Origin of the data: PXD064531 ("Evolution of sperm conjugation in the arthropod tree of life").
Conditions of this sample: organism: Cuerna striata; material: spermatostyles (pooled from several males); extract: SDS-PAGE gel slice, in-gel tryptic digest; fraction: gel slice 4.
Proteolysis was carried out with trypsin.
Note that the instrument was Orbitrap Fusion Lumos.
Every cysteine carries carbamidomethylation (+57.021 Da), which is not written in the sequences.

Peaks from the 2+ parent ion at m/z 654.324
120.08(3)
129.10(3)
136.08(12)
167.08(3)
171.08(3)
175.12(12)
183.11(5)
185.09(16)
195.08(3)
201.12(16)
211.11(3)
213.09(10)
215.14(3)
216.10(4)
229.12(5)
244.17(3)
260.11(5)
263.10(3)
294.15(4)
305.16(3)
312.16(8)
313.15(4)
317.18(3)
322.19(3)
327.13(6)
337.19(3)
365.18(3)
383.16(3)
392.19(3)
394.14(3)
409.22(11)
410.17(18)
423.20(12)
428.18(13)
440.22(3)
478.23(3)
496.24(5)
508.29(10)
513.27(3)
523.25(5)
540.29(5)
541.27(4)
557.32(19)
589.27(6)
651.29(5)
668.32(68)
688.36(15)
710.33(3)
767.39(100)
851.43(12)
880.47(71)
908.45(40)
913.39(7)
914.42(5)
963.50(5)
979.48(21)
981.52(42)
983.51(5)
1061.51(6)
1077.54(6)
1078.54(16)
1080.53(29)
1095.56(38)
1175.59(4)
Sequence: DPNTLVCVSFR (99%)
Monoisotopic mass: 1306.6340 Da; Intensity explained: 64%; Bonds covered: 9 of 10; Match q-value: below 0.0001; Observed mass: 1306.633 Da; Order not fixed by the main ion series: D1-P2
Annotated peaks: 175.12 y1 +R, 322.19 y2 +F, 409.22 y3 +S, 508.29 y4 +V, 668.32 y5 +C, 767.39 y6 +V, 880.47 y7 +L, 981.52 y8 +T, 1095.56 y9 +N, 213.09 b2 +DP, 327.13 b3 +N, 428.18 b4 +T, 541.27 b5 +L, 305.16 y2-NH3, 392.19 y3-NH3, 651.29 y5-NH3, 963.50 y8-H2O, 1077.54 y9-H2O, 1078.54 y9-NH3, 1175.59 y10-NH3, 195.08 b2-H2O, 410.17 b4-H2O, 523.25 b5-H2O, 185.09 a2, 513.27 a5, 215.14 int(TL), 216.10 int(NT), 260.11 int(VC), 313.15 int(PNT), 120.08 immonium F